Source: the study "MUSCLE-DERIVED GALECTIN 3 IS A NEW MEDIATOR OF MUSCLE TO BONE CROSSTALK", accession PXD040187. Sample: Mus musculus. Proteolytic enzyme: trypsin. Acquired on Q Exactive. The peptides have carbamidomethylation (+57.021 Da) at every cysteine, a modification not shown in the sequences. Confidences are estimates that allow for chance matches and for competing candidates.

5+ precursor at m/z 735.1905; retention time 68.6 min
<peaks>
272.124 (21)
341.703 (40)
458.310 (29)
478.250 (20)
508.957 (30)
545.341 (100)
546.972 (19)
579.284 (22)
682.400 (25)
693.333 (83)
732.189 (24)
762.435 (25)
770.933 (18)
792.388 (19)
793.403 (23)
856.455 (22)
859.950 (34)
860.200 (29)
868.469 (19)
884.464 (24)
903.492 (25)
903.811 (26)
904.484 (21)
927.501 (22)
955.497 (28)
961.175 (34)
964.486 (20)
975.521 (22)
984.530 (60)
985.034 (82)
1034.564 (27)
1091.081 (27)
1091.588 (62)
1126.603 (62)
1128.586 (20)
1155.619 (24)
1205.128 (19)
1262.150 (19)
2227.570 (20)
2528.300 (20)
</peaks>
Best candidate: HVGDLGNVTAGKDGVANVSIEDRVISLSGEHSIIGR
Posterior probability: 90%
Modifications: none | Molecular formula: C155H259N49O54 | Intensity explained: 68% | From protein: Superoxide dismutase [Cu-Zn] (Sod1, P08228) | Order taken from the database: H1-G6, V8-A10, G11-K12, D13-V15, N17-V18, S19-I20, R23-I25, S26-L27, G29-E30, I33-R36
Assigned peaks:
272.12 int. VGD
341.70 y6++
458.31 y4
478.25 y9++
545.34 y5
546.97 y15+++
579.28 b6
682.40 y6
693.33 b7
762.44 y14++
868.47 y8
884.46 y16++
903.49 y26+++
955.50 y9
964.49 b10
975.52 y18-H2O++
984.53 y18++
985.03 y18++ 13C
1091.08 y20++
1091.59 y20++ 13C
1126.60 y21++
1155.62 y11
1262.15 y24++